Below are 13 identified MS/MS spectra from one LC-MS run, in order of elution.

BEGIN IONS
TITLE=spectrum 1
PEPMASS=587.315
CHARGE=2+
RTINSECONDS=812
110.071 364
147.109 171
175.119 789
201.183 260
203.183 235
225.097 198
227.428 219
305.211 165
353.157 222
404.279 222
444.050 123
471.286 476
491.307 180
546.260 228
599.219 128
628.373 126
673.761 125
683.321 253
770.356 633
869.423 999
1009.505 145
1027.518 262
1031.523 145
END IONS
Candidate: [+304.2054]-VSHQAGDR
Confidence in the match: probable
Other contenders: none in contention
Molecular formula: C41[13C]7H80N17[15N]O16 | Calculated monoisotopic mass: 1172.6205 Da | Matched intensity: 51%
Annotated peaks: imm(H) (110.07) | y1+ (175.12) | internal SH (225.10) | cleaved tag (305.21) | internal SHQ (353.16) | b1+ (404.28) | b2+ (491.31) | y5+ (546.26) | b3+ (628.37) | y6+ (683.32) | y7+ (770.36)

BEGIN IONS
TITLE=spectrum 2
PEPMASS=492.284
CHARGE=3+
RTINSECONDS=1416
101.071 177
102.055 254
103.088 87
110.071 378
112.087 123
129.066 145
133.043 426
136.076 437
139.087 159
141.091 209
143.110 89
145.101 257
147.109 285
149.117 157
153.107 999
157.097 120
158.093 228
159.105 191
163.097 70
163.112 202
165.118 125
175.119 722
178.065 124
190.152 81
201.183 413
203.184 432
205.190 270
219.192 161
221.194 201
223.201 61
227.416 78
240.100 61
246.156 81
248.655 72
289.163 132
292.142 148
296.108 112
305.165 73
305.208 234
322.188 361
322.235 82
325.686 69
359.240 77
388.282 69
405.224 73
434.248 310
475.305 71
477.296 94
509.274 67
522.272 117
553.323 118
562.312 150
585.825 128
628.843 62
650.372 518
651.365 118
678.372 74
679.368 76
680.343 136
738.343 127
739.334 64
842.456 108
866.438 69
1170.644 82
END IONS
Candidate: [+304.2054]-K[+304.2054]SEAEFR
Confidence in the match: probable
Other contenders: none in contention
Molecular formula: C51[13C]14H107N17[15N]2O19 | Calculated monoisotopic mass: 1473.8401 Da | Matched intensity: 17%
Annotated peaks: imm(E) (102.06) | imm(R-NH3) (112.09) | y1-NH3+ (158.09) | y1+ (175.12) | y2+ (322.19) | b3++ (477.30) | y4+ (522.27) | y6+ (738.34)

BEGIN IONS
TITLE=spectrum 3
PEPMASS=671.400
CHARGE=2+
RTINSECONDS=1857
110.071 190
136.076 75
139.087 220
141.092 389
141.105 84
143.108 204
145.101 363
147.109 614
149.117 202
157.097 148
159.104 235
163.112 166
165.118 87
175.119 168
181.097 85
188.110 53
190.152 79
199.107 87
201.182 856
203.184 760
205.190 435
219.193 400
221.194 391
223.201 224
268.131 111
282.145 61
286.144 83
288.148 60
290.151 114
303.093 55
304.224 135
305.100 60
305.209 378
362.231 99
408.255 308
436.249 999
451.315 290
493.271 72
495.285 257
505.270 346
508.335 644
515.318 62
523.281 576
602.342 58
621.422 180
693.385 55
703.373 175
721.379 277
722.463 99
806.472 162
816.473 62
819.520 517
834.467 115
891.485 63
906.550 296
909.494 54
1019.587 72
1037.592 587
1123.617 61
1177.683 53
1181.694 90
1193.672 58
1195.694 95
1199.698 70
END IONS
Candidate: [+304.2054]-MSPTIGK[+304.2054]
Confidence in the match: confident
Other contenders: none in contention
Molecular formula: C45[13C]14H104N14[15N]2O16S | Calculated monoisotopic mass: 1340.7947 Da | Matched intensity: 40%
Annotated peaks: cleaved tag (305.21) | a1+ (408.26) | b1+ (436.25) | y1+ (451.32) | a2+ (495.29) | b2-H2O+ (505.27) | y2+ (508.34) | b2+ (523.28) | y3+ (621.42) | a4+ (693.39) | b4-H2O+ (703.37) | b4+ (721.38) | y4+ (722.46) | a5+ (806.47) | y5+ (819.52) | b5+ (834.47) | b6+ (891.49) | y6+ (906.55)

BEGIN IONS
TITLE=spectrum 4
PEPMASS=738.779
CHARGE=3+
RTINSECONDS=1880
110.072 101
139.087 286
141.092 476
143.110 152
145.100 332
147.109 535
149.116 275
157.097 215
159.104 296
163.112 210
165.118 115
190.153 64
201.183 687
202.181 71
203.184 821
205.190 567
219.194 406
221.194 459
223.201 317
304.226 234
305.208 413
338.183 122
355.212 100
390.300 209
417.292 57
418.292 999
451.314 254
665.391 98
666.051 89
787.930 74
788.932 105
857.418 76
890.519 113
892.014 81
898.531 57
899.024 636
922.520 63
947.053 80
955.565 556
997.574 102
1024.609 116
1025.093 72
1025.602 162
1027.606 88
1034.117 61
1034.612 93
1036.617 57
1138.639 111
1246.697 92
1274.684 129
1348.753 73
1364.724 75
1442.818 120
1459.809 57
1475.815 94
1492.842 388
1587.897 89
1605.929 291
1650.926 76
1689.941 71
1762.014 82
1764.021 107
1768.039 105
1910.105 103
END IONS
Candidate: [+304.2054]-IPTRPFEEGK[+304.2054]K[+304.2054]
Confidence in the match: probable
Other contenders: none in contention
Molecular formula: C80[13C]21H168N25[15N]3O26 | Calculated monoisotopic mass: 2213.3300 Da | Matched intensity: 23%
Annotated peaks: cleaved tag (305.21) | a1+ (390.30) | b1+ (418.29) | y1+ (451.31) | y10-NH3++ (890.52) | y10++ (899.02) | a8+ (1246.70) | b8+ (1274.68) | y7+ (1442.82) | b10+ (1764.02)

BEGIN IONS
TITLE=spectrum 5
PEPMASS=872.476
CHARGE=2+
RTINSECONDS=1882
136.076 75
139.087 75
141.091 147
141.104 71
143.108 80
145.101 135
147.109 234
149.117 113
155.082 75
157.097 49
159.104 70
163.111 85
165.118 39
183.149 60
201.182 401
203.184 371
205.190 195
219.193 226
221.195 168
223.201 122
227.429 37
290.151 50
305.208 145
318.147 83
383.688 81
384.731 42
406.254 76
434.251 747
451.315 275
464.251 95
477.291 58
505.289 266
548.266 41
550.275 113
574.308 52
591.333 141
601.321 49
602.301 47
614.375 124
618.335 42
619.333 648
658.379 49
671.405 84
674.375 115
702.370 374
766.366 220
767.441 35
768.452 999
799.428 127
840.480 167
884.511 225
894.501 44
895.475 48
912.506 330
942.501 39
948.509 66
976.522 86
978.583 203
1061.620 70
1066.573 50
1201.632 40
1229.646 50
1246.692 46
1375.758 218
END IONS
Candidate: [+304.2054]-EANM[+15.9949]PLPGYK[+304.2054]
Confidence in the match: confident
Other contenders: none in contention
Molecular formula: C64[13C]14H126N18[15N]2O22S | Calculated monoisotopic mass: 1742.9487 Da | Matched intensity: 54%
Annotated peaks: imm(Y) (136.08) | internal PG (155.08) | cleaved tag (305.21) | a1+ (406.25) | b1+ (434.25) | y1+ (451.32) | a2+ (477.29) | b2+ (505.29) | a3+ (591.33) | b3-H2O+ (601.32) | b3-NH3+ (602.30) | y2+ (614.38) | b3+ (619.33) | y3+ (671.41) | b4-CH4SO+ (702.37) | b4+ (766.37) | y4+ (768.45) | precursor-CH4SO++ (840.48) | b6-CH4SO+ (912.51) | y6+ (978.58) | y7-CH4SO+ (1061.62) | b8-CH4SO+ (1066.57) | b9-CH4SO+ (1229.65)

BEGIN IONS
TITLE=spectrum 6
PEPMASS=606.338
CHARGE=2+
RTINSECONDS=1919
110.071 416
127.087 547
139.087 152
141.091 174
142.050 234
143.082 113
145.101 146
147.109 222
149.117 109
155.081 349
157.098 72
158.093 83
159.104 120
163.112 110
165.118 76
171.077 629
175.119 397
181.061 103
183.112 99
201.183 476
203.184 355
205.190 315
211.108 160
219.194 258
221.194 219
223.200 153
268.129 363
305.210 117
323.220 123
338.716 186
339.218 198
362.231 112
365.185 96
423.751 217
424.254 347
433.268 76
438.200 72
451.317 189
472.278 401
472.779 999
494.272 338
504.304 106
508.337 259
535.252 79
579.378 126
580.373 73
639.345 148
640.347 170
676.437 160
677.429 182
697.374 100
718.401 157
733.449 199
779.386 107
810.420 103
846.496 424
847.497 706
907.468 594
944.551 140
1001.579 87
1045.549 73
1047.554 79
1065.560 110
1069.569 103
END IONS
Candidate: [+304.2054]-GAAVDFTAR
Confidence in the match: probable
Other contenders: none in contention
Molecular formula: C46[13C]7H86N15[15N]O16 | Calculated monoisotopic mass: 1210.6613 Da | Matched intensity: 10%
Annotated peaks: y1-NH3+ (158.09) | y1+ (175.12) | cleaved tag (305.21) | b1+ (362.23) | b2+ (433.27) | y4+ (494.27) | b3+ (504.30) | b5+ (718.40)

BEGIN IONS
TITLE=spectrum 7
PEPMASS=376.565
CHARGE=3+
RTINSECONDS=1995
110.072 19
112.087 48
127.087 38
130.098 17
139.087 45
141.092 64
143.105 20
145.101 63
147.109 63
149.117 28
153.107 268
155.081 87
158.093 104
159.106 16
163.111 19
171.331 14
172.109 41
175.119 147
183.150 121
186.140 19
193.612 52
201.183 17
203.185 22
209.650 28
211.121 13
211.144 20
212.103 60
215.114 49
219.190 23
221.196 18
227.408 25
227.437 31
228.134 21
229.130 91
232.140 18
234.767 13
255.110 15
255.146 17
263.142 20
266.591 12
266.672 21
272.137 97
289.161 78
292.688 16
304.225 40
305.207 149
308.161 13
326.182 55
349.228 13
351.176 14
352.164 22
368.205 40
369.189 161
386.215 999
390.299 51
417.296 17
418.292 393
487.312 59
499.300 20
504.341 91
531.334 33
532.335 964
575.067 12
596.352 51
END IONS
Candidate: [+304.2054]-INPLPGGR
Confidence in the match: confident
Other contenders: none in contention
Molecular formula: C43[13C]7H86N15[15N]O13 | Calculated monoisotopic mass: 1126.6765 Da | Matched intensity: 71%
Annotated peaks: imm(R-NH3) (112.09) | internal PG-CO (127.09) | internal PG (155.08) | y1-NH3+ (158.09) | y1+ (175.12) | internal PL-CO (183.15) | y4++ (193.61) | internal PL (211.14) | internal NP (212.10) | y2-NH3+ (215.11) | y2+ (232.14) | y3-NH3+ (272.14) | y3+ (289.16) | y4-H2O+ (368.21) | y4-NH3+ (369.19) | y4+ (386.22) | a1+ (390.30) | b1+ (418.29) | y5+ (499.30) | a2+ (504.34) | b2+ (532.34) | y6+ (596.35)

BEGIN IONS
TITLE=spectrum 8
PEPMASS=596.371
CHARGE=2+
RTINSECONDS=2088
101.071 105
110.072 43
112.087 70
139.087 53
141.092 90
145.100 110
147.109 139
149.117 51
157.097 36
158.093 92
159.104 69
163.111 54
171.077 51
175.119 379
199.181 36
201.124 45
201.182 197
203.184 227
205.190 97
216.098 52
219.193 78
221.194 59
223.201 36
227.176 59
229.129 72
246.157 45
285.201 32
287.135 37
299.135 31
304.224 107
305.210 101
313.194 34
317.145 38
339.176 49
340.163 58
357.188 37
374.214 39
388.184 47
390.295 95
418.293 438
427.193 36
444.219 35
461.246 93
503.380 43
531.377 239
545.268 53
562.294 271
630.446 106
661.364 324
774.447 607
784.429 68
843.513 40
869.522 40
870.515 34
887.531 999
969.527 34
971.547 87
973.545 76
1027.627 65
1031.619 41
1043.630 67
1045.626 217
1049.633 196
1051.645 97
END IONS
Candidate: [+304.2054]-LLVTSQAR
Confidence in the match: confident
Other contenders: none in contention
Molecular formula: C45[13C]7H94N15[15N]O15 | Calculated monoisotopic mass: 1190.7290 Da | Matched intensity: 47%
Annotated peaks: imm(Q) (101.07) | imm(R-NH3) (112.09) | y1-NH3+ (158.09) | y1+ (175.12) | internal VT (201.12) | internal SQ (216.10) | y2-NH3+ (229.13) | y2+ (246.16) | internal SQA (287.14) | internal TSQ-H2O (299.14) | cleaved tag (305.21) | internal TSQ (317.15) | y3-NH3+ (357.19) | y3+ (374.21) | internal TSQA (388.18) | a1+ (390.30) | b1+ (418.29) | y4-NH3+ (444.22) | y4+ (461.25) | a2+ (503.38) | b2+ (531.38) | y5-NH3+ (545.27) | y5+ (562.29) | b3+ (630.45) | y6+ (661.36) | y7+ (774.45)

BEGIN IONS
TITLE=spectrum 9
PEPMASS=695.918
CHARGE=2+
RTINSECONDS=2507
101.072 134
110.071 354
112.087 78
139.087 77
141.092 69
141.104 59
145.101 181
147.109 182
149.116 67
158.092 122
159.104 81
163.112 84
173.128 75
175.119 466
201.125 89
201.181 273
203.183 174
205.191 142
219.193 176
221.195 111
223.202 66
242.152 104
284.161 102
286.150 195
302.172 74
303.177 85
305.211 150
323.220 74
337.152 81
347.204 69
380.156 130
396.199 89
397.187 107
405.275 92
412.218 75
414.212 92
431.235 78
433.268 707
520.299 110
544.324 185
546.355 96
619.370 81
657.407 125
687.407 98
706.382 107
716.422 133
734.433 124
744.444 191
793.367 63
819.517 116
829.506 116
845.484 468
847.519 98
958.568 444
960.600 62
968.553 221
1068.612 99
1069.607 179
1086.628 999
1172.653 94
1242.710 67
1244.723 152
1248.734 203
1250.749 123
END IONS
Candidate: [+304.2054]-QITSILQQR
Confidence in the match: confident
Other contenders: none in contention
Molecular formula: C53[13C]7H107N18[15N]O18 | Calculated monoisotopic mass: 1389.8247 Da | Matched intensity: 45%
Annotated peaks: imm(Q) (101.07) | imm(R-NH3) (112.09) | y1-NH3+ (158.09) | y1+ (175.12) | internal ITS-H2O (284.16) | y2-NH3+ (286.15) | internal ITS (302.17) | y2+ (303.18) | cleaved tag (305.21) | a1+ (405.28) | y3-NH3+ (414.21) | y3+ (431.24) | b1+ (433.27) | y4+ (544.32) | b2+ (546.36) | y5+ (657.41) | precursor-NH3++ (687.41) | b4-H2O+ (716.42) | b4+ (734.43) | y6+ (744.44) | b5-H2O+ (829.51) | y7+ (845.48) | b5+ (847.52) | y8+ (958.57) | b6+ (960.60)

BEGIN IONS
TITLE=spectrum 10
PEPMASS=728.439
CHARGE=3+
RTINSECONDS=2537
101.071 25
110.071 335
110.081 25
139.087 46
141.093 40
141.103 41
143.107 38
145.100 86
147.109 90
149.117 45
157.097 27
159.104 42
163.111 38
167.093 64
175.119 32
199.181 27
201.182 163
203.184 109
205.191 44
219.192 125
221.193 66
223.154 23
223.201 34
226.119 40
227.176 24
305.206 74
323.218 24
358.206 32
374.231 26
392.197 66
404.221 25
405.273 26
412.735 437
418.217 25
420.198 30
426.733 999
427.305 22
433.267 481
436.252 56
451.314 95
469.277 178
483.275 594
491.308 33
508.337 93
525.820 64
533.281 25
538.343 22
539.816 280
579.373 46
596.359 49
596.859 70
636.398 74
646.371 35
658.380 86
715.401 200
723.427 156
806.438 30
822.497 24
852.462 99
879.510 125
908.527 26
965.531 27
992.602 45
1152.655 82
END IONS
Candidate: [+304.2054]-QPQGHLLLIGVSGAGK[+304.2054]
Confidence in the match: confident
Other contenders: none in contention
Molecular formula: C84[13C]14H167N27[15N]2O26 | Calculated monoisotopic mass: 2182.3047 Da | Matched intensity: 63%
Annotated peaks: imm(Q) (101.07) | imm(H) (110.07) | internal GV (157.10) | internal LL-CO (199.18) | internal PQ (226.12) | internal LL (227.18) | a1+ (405.27) | b5-NH3++ (418.22) | internal PQGH (420.20) | b5++ (426.73) | b1+ (433.27) | y1+ (451.31) | b6++ (483.28) | y2-NH3+ (491.31) | y2+ (508.34) | internal PQGHL (533.28) | b7++ (539.82) | y3+ (579.37) | b8++ (596.36) | b8++ iso1 (596.86) | y4+ (636.40) | b3+ (658.38) | b4+ (715.40) | y5+ (723.43) | y6+ (822.50) | b5+ (852.46) | y7+ (879.51) | y8+ (992.60)

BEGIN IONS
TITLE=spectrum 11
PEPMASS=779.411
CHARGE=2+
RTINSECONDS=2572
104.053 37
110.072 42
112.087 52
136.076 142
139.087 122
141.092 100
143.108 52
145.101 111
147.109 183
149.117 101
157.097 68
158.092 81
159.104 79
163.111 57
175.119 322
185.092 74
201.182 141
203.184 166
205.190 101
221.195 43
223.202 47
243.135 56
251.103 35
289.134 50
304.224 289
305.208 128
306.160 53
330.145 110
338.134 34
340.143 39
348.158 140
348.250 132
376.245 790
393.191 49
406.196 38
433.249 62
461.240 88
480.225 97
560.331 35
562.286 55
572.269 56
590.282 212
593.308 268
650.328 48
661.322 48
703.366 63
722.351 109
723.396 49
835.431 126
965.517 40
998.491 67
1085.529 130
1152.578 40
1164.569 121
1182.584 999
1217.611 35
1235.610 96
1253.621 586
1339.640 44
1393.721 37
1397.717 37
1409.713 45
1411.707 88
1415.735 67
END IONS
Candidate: [+304.2054]-APSYLEISSMR
Confidence in the match: confident
Other contenders: none in contention
Molecular formula: C61[13C]7H112N17[15N]O21S | Calculated monoisotopic mass: 1556.8175 Da | Matched intensity: 59%
Annotated peaks: imm(M) (104.05) | imm(R-NH3) (112.09) | imm(Y) (136.08) | internal PS-CO (157.10) | y1-NH3+ (158.09) | y1+ (175.12) | internal PS (185.09) | internal LE (243.14) | internal SY (251.10) | y2-NH3+ (289.13) | y2+ (306.16) | internal PSY-H2O (330.15) | internal PSY (348.16) | a1+ (348.25) | b1+ (376.25) | y3+ (393.19) | internal YLE (406.20) | internal PSYL (461.24) | y4+ (480.23) | b3+ (560.33) | internal PSYLE (590.28) | y5+ (593.31) | internal PSYLEI (703.37) | y6+ (722.35) | b4+ (723.40) | y7+ (835.43) | b6+ (965.52) | y8+ (998.49) | y9+ (1085.53) | y10-H2O+ (1164.57) | y10+ (1182.58)

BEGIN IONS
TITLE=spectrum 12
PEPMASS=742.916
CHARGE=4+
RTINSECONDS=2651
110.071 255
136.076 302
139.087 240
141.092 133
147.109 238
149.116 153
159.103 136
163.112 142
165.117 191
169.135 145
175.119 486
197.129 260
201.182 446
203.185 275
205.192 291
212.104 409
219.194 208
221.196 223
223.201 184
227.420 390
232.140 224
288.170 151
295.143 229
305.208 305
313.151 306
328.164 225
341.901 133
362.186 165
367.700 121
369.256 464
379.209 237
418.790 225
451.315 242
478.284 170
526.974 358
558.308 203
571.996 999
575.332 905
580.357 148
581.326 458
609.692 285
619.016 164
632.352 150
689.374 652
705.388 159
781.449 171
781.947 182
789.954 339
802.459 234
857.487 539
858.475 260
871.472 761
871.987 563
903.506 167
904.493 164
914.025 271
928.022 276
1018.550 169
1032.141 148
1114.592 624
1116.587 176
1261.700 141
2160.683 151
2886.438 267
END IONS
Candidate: [+304.2054]-K[+304.2054]VIEDRDNYIPNTLNPVFGR
Confidence in the match: confident
Other contenders: none in contention
Molecular formula: C119[13C]14H214N36[15N]2O38 | Calculated monoisotopic mass: 2967.6392 Da | Matched intensity: 50%
Annotated peaks: imm(Y) (136.08) | internal PV-CO (169.14) | y1+ (175.12) | internal PV (197.13) | internal PN (212.10) | y2+ (232.14) | y5++ (288.17) | internal PNT (313.15) | y3-NH3+ (362.19) | b1++ (369.26) | y3+ (379.21) | b2++ (418.79) | y4+ (478.28) | b8+++ (526.97) | y5-NH3+ (558.31) | y5+ (575.33) | b9+++ (581.33) | b10+++ (619.02) | y6+ (689.37) | b8-NH3++ (781.45) | b8-NH3++ iso1 (781.95) | b8++ (789.95) | y7+ (802.46) | b9++ (871.47) | y8+ (903.51) | b10++ (928.02) | y10+ (1114.59) | y19++ (1116.59)

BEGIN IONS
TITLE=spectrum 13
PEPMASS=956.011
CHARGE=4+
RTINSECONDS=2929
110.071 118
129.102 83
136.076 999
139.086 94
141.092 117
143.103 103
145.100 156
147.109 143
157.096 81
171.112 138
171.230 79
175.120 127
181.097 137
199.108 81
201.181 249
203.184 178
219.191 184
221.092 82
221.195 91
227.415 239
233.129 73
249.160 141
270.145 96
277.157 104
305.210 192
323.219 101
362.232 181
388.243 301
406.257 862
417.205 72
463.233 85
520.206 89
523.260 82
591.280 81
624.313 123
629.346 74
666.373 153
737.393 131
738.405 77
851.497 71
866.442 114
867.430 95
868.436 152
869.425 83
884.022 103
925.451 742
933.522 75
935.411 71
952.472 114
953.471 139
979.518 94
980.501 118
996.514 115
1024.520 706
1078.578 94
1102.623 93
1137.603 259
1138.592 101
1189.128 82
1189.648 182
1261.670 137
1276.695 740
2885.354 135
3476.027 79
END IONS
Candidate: [+304.2054]-TPYSDGVLYGSPTAENVGK[+304.2054]PTVIEITAYNR
Confidence in the match: probable
Other contenders: none in contention
Molecular formula: C157[13C]14H270N42[15N]2O54 | Calculated monoisotopic mass: 3820.0144 Da | Matched intensity: 56%
Annotated peaks: internal GV-CO (129.10) | imm(Y) (136.08) | internal GV (157.10) | internal PT-CO (171.11) | y1+ (175.12) | internal PT-H2O (181.10) | internal PT (199.11) | internal YG (221.09) | internal PTA (270.15) | cleaved tag (305.21) | b1+ (406.26) | y4+ (523.26) | y5+ (624.31) | b3+ (666.37) | y6+ (737.39) | y7+ (866.44) | b5+ (868.44) | b6+ (925.45) | y8+ (979.52) | b7+ (1024.52) | y9+ (1078.58) | b8+ (1137.60) | y11+ (1276.70)

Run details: Source species: Capra hircus. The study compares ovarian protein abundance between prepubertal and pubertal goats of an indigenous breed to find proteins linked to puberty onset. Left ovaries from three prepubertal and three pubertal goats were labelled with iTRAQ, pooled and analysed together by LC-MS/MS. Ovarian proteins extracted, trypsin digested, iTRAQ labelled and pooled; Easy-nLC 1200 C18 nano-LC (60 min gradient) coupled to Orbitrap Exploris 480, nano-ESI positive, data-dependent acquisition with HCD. Digestion enzyme: trypsin.